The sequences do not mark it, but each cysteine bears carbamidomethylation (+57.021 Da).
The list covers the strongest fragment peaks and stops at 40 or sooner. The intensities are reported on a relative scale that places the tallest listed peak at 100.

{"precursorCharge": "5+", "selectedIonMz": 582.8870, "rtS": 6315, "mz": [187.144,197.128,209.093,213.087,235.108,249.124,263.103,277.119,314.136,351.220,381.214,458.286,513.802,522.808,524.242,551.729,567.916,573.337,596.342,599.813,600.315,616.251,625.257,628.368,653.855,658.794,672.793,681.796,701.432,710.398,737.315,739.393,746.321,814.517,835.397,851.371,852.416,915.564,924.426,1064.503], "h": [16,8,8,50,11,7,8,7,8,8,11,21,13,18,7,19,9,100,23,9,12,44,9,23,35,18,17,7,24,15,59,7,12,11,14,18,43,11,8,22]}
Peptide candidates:
* EPSLKNSNPDEIEIDFETLKPSTLR with a calcium ion in place of two protons (+37.947 Da) (unlocalised) | 0.40
Ions assigned:
  209.093 b2-H2O
  235.108 int. DF-CO
  249.124 int. FE-CO
  263.103 int. DF
  277.119 int. FE
  314.136 b3
  351.220 y6 2+
  458.286 y8 2+
  513.802 y9-H2O 2+
  522.808 y9 2+
  551.729 b10-H2O 2+
  573.337 y5
  596.342 y10 2+
  616.251 b11-H2O 2+
  625.257 b11 2+
  653.855 y11 2+
  672.793 b12-H2O 2+
  681.796 b12 2+
  701.432 y6
  710.398 y12 2+
  737.315 b13-H2O 2+
  746.321 b13 2+
  814.517 y7
  851.371 b15-H2O 2+
  852.416 b8-H2O
  915.564 y8

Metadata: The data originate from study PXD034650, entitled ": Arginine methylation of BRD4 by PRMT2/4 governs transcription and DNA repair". The specimen is from Homo sapiens. Recorded for this sample: strain: HEK293T; material: Myc-BRD4 immunoprecipitate gel band; genotype: overexpression of Myc-BRD4. The sample was digested using trypsin. MS/MS on Orbitrap Fusion Lumos, fragmentation by HCD.